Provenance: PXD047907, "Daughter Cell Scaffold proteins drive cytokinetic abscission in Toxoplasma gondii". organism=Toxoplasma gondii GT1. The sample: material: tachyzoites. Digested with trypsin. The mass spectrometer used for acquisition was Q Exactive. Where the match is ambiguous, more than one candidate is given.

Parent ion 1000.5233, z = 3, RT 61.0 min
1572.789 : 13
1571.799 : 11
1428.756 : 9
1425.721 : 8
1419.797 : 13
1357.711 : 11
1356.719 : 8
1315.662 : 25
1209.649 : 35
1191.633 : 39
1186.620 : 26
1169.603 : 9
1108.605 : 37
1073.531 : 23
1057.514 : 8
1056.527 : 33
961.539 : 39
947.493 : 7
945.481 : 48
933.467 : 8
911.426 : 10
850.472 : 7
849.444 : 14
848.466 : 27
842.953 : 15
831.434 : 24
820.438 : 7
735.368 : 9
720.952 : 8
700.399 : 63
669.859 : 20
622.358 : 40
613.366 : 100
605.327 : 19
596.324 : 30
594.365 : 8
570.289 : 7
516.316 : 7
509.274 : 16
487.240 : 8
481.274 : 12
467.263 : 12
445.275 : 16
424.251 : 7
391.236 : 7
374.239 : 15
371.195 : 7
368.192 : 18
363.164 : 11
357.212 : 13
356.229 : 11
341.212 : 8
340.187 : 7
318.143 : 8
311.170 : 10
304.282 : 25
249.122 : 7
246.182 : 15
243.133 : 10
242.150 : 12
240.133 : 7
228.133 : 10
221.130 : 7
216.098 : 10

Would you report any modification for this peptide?
No, none to report.

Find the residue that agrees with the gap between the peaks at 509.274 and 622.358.
Spacing 113.084 -> leucine or isoleucine (L/I), residue mass 113.084.

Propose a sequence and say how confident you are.
  LPSGGPLPELFTFSQLELQNMSPAAQVK - 95%

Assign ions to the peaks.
{"internal SQ": 216.098, "internal FT-CO": 221.130, "internal QV": 228.133, "internal PAA": 240.133, "internal QL": 242.150, "internal EL": 243.133, "y2": 246.182, "internal FT": 249.122, "internal LPE": 340.187, "y3-H2O": 356.229, "y3-NH3": 357.212, "internal FSQ": 363.164, "internal PAAQ": 368.192, "internal QLE": 371.195, "y3": 374.239, "y4": 445.275, "internal PAAQV": 467.263, "a6": 481.274, "b6": 509.274, "y5": 516.316, "a7": 594.365, "y6": 613.366, "b7": 622.358, "y7": 700.399, "internal PELFTF": 735.368, "y8": 831.434, "b9": 848.466, "y9": 945.481, "b10": 961.539, "y10-NH3": 1056.527, "y10": 1073.531, "b11": 1108.605, "y11-NH3": 1169.603, "y11": 1186.620, "b12-H2O": 1191.633, "b12": 1209.649, "y12": 1315.662, "b13": 1356.719, "b13 isotope": 1357.711, "b14-H2O": 1425.721, "y13": 1428.756, "b15": 1571.799, "b15 isotope": 1572.789}